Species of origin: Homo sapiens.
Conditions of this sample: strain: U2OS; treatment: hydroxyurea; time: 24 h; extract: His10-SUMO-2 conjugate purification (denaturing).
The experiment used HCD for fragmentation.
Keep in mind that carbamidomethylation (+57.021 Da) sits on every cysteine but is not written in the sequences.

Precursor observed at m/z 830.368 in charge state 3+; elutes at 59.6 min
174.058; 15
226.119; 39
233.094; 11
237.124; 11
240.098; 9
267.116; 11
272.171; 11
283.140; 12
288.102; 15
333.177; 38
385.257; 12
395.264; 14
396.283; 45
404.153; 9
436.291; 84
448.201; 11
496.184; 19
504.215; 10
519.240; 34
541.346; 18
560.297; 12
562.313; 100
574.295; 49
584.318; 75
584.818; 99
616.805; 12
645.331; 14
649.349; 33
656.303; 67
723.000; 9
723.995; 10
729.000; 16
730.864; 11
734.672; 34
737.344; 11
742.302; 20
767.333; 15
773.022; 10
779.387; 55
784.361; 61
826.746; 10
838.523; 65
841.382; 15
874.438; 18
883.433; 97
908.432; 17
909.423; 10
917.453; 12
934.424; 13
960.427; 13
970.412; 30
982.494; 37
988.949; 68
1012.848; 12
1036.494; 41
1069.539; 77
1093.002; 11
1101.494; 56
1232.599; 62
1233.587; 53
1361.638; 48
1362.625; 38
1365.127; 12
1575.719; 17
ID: (ac)-MNPQGSEQDVEYSVVQHADGEK
Estimated confidence: near certain, 99%
Mods: acetylation on the N-terminus | Matched intensity: 42% | From protein: Prospero homeobox protein 1 (PROX1, Q92786) | Organism: Homo sapiens | Precursor neutral mass: 2488.082 Da
Ions assigned:
b1: 174.058
internal PQG: 283.140
b2: 288.102
y3: 333.177
y4: 448.201
b4-NH3: 496.184
y5: 519.240
y11(2+): 616.805
y6: 656.303
y13(2+): 730.864
y20(3+): 734.672
y7-NH3: 767.333
y7: 784.361
y8: 883.433
y17(2+): 960.427
y9: 982.494
y18(2+): 988.949
y10: 1069.539
y20-NH3(2+): 1093.002
y20(2+): 1101.494
y11: 1232.599
y12: 1361.638
y14: 1575.719